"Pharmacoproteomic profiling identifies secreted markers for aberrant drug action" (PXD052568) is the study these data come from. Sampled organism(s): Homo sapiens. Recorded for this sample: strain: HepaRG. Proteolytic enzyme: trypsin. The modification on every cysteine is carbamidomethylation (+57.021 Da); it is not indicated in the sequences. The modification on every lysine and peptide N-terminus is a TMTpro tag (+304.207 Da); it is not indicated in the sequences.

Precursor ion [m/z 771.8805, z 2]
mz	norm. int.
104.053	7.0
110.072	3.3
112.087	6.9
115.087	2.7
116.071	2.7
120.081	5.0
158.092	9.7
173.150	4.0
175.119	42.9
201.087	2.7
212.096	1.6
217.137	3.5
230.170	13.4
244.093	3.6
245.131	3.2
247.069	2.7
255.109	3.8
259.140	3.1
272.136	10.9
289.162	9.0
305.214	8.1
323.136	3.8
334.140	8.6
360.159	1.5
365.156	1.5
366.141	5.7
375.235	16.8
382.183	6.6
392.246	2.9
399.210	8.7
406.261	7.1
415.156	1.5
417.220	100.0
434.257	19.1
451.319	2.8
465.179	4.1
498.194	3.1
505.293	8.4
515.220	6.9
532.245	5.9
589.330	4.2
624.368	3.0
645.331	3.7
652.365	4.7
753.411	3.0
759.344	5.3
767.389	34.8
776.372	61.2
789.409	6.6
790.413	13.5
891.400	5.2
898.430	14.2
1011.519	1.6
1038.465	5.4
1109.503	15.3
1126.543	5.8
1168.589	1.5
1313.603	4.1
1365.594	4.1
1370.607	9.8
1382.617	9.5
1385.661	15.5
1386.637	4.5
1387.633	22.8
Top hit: EAFN[Deamidated]MIDQNR (99%)
Modifications: deamidation on N4
Elemental formula: C59[13C]7H104N16[15N]2O22S
Theoretical neutral mass: 1541.7469 Da
Precursor mass error: -0.3 ppm
Measured neutral mass: 1541.746 Da
Order not fixed by the main ion series: none
Peaks accounted for:
* 104.05 = immonium M
* 112.09 = immonium R-17
* 120.08 = immonium F
* 158.09 = y1-17
* 175.12 = y1
* 217.14 = MI-28 internal
* 244.09 = DQ internal
* 245.13 = MI internal
* 272.14 = y2-17
* 289.16 = y2
* 305.21 = cleaved tag
* 334.14 = AFN[Deamidated] internal
* 360.16 = N[Deamidated]MI internal
* 399.21 = y3-18
* 406.26 = a1
* 417.22 = y3
* 434.26 = b1
* 465.18 = AFN[Deamidated]M internal
* 505.29 = b2
* 515.22 = y4-17
* 532.25 = y4
* 624.37 = a3
* 645.33 = y5
* 652.37 = b3
* 759.34 = y6-17
* 767.39 = b4
* 776.37 = y6
* 891.40 = y7
* 898.43 = b5
* 1011.52 = b6
* 1038.47 = y8
* 1109.50 = y9
* 1126.54 = b7